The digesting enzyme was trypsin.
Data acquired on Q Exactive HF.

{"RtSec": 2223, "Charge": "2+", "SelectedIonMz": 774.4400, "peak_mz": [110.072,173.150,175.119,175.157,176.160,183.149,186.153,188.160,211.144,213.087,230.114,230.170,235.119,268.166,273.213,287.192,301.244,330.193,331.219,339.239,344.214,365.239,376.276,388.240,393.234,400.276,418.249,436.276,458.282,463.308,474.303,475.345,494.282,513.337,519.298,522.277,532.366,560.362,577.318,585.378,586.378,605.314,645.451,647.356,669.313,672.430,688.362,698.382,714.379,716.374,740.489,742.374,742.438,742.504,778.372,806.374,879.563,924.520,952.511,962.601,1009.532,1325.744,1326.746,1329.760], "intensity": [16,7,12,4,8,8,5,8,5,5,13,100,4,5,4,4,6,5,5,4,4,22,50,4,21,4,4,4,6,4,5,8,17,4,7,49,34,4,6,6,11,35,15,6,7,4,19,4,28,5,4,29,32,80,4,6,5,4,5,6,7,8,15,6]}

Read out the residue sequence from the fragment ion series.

Given a precursor m/z of 774.4400 and a charge of 2+, the neutral mass equals 1546.865 Da.

The y ions, taken from the C-terminus, build up from water plus a proton (19.018):
y1 376.276: +357.258 = K(+229.16)
y2 475.345: +99.069 = V
y3 532.366: +57.021 = G
y4 645.451: +113.085 = L/I
y5 742.504: +97.053 = P
y6 879.563: +137.059 = H
Remaining mass between the last y ion and MH+: 668.31 = a gap, left open

b ions in order from the N-terminus, measured from a proton (1.007):
b1 393.234: +392.227 = Y with the terminal +229.16
b2 522.277: +129.043 = E
b3 669.313: +147.036 = M(+15.99)
b4 806.374: +137.061 = H

So the match is [TMT6plex]-YEM[Oxidation]HPLGVK[TMT6plex], and its mass works out to 1546.858 Da. These steps cannot tell L from I.

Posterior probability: 0.99
Interpreted peaks:
- H immonium, 110.072
- cleaved tag, 230.170
- internal PLG, 268.166
- a1, 365.239
- y1, 376.276
- b1, 393.234
- y2, 475.345
- a2, 494.282
- b2, 522.277
- y3, 532.366
- b3-CH4SO, 605.314
- y4, 645.451
- b3, 669.313
- b4-CH4SO, 742.374
- prec-CH4SO(2+), 742.438
- y5, 742.504
- a4, 778.372
- b4, 806.374
- y6, 879.563
- b6-CH4SO, 952.511
- y7-CH4SO, 962.601
- b7-CH4SO, 1009.532